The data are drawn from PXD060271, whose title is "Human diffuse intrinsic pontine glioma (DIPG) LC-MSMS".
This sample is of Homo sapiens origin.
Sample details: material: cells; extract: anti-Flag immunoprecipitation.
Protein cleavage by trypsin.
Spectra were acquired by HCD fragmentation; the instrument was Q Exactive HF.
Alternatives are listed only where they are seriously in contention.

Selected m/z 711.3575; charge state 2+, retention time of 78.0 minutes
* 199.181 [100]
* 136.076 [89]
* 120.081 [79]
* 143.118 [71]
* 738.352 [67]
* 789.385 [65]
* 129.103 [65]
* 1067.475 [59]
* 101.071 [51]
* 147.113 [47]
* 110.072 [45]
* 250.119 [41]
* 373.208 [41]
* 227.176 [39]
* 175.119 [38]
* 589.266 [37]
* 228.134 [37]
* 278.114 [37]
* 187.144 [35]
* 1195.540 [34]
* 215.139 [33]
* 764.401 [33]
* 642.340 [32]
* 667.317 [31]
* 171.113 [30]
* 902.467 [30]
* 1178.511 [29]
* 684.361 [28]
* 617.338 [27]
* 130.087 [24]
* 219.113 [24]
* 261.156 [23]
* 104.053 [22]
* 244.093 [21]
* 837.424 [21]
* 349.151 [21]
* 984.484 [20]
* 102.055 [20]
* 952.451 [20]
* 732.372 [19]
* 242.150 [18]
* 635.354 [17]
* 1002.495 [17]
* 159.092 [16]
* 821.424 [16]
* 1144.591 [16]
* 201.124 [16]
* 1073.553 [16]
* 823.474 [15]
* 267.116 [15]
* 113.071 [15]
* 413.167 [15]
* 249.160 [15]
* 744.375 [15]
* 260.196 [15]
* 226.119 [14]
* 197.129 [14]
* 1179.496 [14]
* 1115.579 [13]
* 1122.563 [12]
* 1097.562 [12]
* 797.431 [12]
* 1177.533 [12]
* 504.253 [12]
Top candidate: NYAFEIPDVPEK, confident
Calculated mass: 1420.6874 Da
Error: +9.1 ppm
Explained intensity: 31%
Bonds covered: 5 of 11
From protein: DNA polymerase alpha catalytic subunit (POLA1, P09884)
Position in protein: 438-449
Taxon: Homo sapiens
Stretches of unproven order: N1-Y2, F4-I6, P7-V9, P10-E11
Peaks accounted for:
102.055  imm(E)
120.081  imm(F)
129.103  y(1)-H2O+
130.087  y(1)-NH3+
136.076  imm(Y)
147.113  y(1)+
250.119  a(2)+
278.114  b(2)+
349.151  b(3)+
373.208  y(3)+
684.361  y(6)+
738.352  b(6)+
1073.553  y(9)+
1144.591  y(10)+